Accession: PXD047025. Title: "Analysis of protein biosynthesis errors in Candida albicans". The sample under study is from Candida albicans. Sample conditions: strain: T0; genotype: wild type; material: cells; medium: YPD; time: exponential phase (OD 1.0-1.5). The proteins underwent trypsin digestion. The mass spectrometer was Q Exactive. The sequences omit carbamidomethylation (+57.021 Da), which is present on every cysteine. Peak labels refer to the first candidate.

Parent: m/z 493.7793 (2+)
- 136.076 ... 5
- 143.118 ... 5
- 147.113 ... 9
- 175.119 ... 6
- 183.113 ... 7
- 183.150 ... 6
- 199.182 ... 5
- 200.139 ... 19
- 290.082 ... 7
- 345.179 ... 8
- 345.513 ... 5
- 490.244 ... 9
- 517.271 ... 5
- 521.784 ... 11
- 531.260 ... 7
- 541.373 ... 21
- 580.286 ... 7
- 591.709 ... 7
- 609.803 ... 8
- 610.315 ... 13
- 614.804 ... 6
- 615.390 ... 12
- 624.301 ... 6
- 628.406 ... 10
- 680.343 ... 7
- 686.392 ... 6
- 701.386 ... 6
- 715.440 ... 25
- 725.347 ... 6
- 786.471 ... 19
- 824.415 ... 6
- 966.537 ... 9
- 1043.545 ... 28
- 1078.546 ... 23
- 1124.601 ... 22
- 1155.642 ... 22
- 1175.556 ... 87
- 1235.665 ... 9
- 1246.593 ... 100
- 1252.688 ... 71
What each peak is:
147.113 → y1
541.373 → y5
628.406 → y6
715.440 → y7
786.471 → y8
Plausible peptides:
1) EAASSPLALK: probable, 90%
Theoretical neutral mass: 985.5444 Da | From protein: Scaffold protein Nfu/NifU N-terminal domain-containing protein (CAALFM_CR07670WA, Q59N44) | Protein's organism: Candida albicans | Precursor neutral mass: 985.544 Da | Stretches of unproven order: E1-A2, P6-L9